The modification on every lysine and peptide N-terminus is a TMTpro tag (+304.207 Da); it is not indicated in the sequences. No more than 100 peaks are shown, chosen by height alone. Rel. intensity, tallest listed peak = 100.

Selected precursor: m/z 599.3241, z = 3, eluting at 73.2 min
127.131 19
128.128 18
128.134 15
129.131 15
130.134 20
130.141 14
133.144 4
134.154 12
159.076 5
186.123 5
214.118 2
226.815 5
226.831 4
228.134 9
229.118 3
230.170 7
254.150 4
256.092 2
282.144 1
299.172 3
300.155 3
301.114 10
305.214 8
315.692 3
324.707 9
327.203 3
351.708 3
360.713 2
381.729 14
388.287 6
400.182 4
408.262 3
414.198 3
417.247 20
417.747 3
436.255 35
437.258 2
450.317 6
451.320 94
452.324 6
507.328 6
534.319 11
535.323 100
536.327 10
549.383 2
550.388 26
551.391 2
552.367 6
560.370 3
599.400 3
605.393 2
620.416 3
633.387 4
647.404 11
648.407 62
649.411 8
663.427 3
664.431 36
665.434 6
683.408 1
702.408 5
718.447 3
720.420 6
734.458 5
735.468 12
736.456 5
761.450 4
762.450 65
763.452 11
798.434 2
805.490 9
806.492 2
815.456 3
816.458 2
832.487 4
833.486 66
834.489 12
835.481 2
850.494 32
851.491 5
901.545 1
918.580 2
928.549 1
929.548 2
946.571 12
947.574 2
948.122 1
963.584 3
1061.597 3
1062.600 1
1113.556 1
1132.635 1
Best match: TQVSMFDMTK (prob. 0.99)
Mods: only the fixed ones; Chemical formula: C66[13C]14H132N14[15N]4O23S2; Monoisotopic mass: 1794.9505 Da; Error: -0.0 ppm; Intensity explained: 27%; Cleavages seen: 7 of 9; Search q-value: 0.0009; Protein: DM2 domain-containing protein (Bd1337, Q6MNC2); Position in protein: 124-133; Taxon: Bdellovibrio bacteriovorus; Stretches of unproven order: T1-Q2, M5-F6
Fragment matches: reporter 127.131, reporter 128.128, reporter 128.134, reporter 129.131, reporter 130.134, reporter 130.141, reporter 133.144, reporter 134.154, cleaved tag 305.214, y1 451.320, y1 13C 452.324, b2 534.319, y2 552.367, a3 605.393, b3 633.387, y3 683.408, b4-H2O 702.408, b4 720.420, y4 798.434, b7 1113.556

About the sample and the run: The sample was sourced from Bdellovibrio bacteriovorus HD100. Enzyme: trypsin. Acquired on Orbitrap Fusion Lumos.